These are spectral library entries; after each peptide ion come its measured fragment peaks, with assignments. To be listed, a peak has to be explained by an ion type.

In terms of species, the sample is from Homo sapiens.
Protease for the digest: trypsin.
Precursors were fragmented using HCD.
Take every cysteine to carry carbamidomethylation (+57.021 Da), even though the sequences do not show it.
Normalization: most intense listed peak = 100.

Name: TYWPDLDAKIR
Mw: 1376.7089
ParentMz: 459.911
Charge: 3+
Peak      MZ        Height    Annotation
---------------------------------------
1         136.0757  50        immonium Y
2         159.0920  55        immonium W
3         175.1195  14        y1
4         185.0929  4         internal PD-CO
5         213.0876  13        internal PD
6         237.1239  100       a2
7         265.1187  8         b2
8         288.2035  5         y2
9         358.2325  24        y6++
10        441.1992  5         internal PDLD
11        455.2640  7         y8-H2O++
12        464.2665  71        y8++
13        487.3356  7         y4
14        548.7938  18        y9-NH3++
15        557.3094  16        y9++
16        602.3599  15        y5
17        715.4558  27        y6
18        830.4719  28        y7
19        927.5295  32        y8
Est. probability: 99%

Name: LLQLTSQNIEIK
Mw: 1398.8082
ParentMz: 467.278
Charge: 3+
Peak      MZ        Height    Annotation
---------------------------------------
1         129.1028  30        y1-H2O
2         130.0867  25        y1-NH3
3         147.1132  46        y1
4         187.1447  5         internal LT-CO
5         189.0876  9         internal TS
6         197.1290  23        internal LT-H2O
7         199.1811  95        a2
8         200.1396  14        internal NI-CO
9         214.1551  24        internal LQ-CO
10        215.1398  20        internal LT
11        216.0987  17        internal SQ
12        225.1238  14        internal IE-H2O
13        227.1756  44        b2
14        228.1344  21        internal NI
15        242.1505  66        internal LQ
16        242.1868  6         y2-H2O
17        243.1346  12        internal IE
18        260.1975  78        y2
19        330.1400  4         internal SQN
20        339.1662  11        internal NIE-H2O
21        355.2345  100       b3
22        357.1780  35        internal NIE
23        371.2296  60        y3-H2O
24        389.2398  37        y3
25        456.2831  10        internal LQLT
26        502.3245  45        y4
27        551.3553  14        b5-H2O
28        569.3683  11        b5
29        599.3394  20        y5-NH3
30        616.3668  96        y5
31        638.3853  5         b6-H2O
32        727.4021  41        y6-NH3
33        744.4268  16        y6
34        814.4294  24        y7-NH3
35        831.4625  42        y7
36        915.4780  5         y8-NH3
37        932.5018  10        y8
Est. probability: 99%

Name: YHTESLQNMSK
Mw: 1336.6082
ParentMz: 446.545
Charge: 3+
Peak      MZ        Height    Annotation
---------------------------------------
1         110.0719  19        immonium H
2         129.1027  29        y1-H2O
3         130.0868  17        y1-NH3
4         136.0764  11        immonium Y
5         147.1131  22        y1
6         216.1346  27        y2-H2O
7         218.0962  7         internal NM-CO
8         234.1456  65        y2
9         239.1141  9         internal HT
10        243.1098  9         internal QN
11        246.0907  16        internal NM
12        273.1352  8         a2
13        295.1415  12        y5-H2O++
14        301.1302  100       b2
15        352.1762  8         y6-NH3++
16        365.1862  27        y3
17        384.1662  16        b3-H2O
18        402.1789  18        b3
19        462.2052  24        y4-NH3
20        479.2298  64        y4
21        513.2111  8         b4-H2O
22        531.2218  10        b4
23        589.2774  24        y5-H2O
24        590.2631  90        y5-NH3
25        600.2424  68        b5-H2O
26        607.2883  31        y5
27        618.2541  40        b5
28        713.3228  13        b6-H2O
29        731.3401  9         b6
Est. probability: 99%